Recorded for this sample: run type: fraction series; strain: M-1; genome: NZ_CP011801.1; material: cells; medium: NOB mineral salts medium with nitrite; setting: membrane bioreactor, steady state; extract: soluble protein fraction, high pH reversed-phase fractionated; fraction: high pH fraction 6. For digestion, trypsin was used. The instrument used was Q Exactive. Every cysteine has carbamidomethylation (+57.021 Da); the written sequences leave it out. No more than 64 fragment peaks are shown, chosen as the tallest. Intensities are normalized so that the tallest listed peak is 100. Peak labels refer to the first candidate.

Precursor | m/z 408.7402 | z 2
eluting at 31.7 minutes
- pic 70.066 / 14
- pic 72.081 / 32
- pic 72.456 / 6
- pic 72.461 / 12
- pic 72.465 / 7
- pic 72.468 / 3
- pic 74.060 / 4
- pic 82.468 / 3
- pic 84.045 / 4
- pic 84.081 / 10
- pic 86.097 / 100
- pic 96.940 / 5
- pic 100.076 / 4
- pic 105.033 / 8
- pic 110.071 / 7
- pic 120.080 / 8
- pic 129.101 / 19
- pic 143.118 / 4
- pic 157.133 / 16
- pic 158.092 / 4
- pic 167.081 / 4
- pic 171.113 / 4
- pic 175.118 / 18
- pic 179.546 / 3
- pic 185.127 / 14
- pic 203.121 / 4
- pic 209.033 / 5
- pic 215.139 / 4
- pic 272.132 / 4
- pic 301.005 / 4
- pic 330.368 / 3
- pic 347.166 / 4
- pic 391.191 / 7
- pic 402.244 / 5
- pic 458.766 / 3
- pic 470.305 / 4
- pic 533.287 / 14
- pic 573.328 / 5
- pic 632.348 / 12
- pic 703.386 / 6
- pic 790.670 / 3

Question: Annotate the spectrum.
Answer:
- 86.097: immonium L/I
- 72.081: immonium V
- 175.118: y1
- 157.133: a2
- 533.287: y4
- 185.127: b2
- 632.348: y5
- 703.386: y6
- 402.244: y3
- 272.132: y2-17
- 158.092: y1-17
- 143.118: int(AV-28)
- 171.113: int(AV)

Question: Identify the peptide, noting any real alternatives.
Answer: LAVMINR
Confidence: confident

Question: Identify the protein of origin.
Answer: Argininosuccinate lyase (argH, A0A0K2G7A4), residues 137 to 143.

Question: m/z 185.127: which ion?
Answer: The peak at m/z 185.127 is assigned to b2, which represents the first 2 residues (LA), charge 1+.

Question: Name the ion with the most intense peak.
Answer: Identity of m/z 86.097: immonium L/I - the immonium ion of leucine or isoleucine.